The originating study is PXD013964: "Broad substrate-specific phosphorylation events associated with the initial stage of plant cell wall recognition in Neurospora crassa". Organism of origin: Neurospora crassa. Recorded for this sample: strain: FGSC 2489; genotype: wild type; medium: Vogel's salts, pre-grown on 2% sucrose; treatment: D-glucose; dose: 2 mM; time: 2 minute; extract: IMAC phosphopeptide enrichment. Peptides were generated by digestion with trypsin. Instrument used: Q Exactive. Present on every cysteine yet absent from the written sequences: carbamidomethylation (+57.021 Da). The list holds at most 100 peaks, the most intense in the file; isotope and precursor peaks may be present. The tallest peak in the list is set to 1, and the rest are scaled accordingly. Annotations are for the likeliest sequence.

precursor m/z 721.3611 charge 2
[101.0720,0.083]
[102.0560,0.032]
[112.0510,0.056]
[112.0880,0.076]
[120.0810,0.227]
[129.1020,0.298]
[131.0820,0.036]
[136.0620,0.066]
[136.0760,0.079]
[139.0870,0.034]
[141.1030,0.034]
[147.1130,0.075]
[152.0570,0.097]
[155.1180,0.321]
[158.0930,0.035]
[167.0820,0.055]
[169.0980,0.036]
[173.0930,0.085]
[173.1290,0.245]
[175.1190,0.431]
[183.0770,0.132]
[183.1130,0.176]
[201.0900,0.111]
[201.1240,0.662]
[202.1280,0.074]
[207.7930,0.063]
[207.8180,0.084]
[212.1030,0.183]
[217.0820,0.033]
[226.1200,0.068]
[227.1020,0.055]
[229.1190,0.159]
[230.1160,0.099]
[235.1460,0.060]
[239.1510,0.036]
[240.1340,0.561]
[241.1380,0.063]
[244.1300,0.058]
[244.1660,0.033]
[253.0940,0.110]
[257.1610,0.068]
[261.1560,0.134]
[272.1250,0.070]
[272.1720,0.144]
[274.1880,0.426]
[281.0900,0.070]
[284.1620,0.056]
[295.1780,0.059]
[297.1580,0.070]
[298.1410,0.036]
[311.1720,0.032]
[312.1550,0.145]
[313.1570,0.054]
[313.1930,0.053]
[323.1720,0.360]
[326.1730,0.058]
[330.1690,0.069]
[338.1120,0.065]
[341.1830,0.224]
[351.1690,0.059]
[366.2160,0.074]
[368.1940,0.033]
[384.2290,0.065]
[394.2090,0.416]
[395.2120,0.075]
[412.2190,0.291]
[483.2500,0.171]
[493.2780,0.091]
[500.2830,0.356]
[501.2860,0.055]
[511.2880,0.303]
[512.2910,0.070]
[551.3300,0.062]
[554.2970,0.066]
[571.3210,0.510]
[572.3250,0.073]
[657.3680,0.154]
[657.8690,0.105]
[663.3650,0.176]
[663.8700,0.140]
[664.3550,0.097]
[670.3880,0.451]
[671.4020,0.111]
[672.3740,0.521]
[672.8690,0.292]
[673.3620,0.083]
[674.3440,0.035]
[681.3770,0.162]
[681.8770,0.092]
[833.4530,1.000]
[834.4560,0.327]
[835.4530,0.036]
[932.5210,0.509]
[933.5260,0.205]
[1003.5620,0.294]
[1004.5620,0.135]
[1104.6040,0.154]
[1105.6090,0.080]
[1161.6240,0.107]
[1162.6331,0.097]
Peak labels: 833.4530: y7, 201.1240: internal EV-CO, 240.1340: b3-H3PO4, 672.3740: prec-H3PO4++, 571.3210: y5, 932.5210: y8, 670.3880: y6, 175.1190: y1, 274.1880: y2, 500.2830: y4, 834.4560: y7 M+1, 511.2880: b6-H3PO4, 1003.5620: y9, 412.2190: b5-H3PO4, 341.1830: b4-H3PO4, 933.5260: y8 M+1, 212.1030: internal GTA-H2O, 183.1130: b2-H3PO4, 229.1190: internal EV, 1104.6040: y10, 1004.5620: y9 M+1, 253.0940: a2, 1161.6240: y11, 230.1160: internal GTA, 1162.6331: y11 M+1, 493.2780: y9-H2O++, 173.0930: internal TA, 1105.6090: y10 M+1, 136.0760: immonium Y, 112.0880: immonium R-NH3, 202.1280: internal EV-CO M+1, 572.3250: y5 M+1, 281.0900: b2, 512.2910: b6-H3PO4 M+1, 257.1610: y2-NH3, 554.2970: y5-NH3, 338.1120: b3, 241.1380: b3-H3PO4 M+1, 326.1730: internal PEV, 501.2860: y4 M+1, 227.1020: internal PE, 835.4530: y7 M+2, 298.1410: internal APE, 169.0980: internal AP, 158.0930: y1-NH3, 141.1030: internal AP-CO, 102.0560: immonium E
Assignment: S(ph)IGTAVYVAPEVR
Confidence in the match: 99%
PTMs: phosphorylation on S1; Chemical formula: C61H101N16O22P; Calculated mass: 1440.7014 Da; Mass error: +4.3 ppm; Matched intensity: 62%; Cleavages seen: 10 of 12; Protein match: non-specific serine/threonine protein kinase (cpc-3, Q1K849); Location: 876-888; Taxon: Neurospora crassa; Order not fixed by the main ion series: S1-I2, P10-E11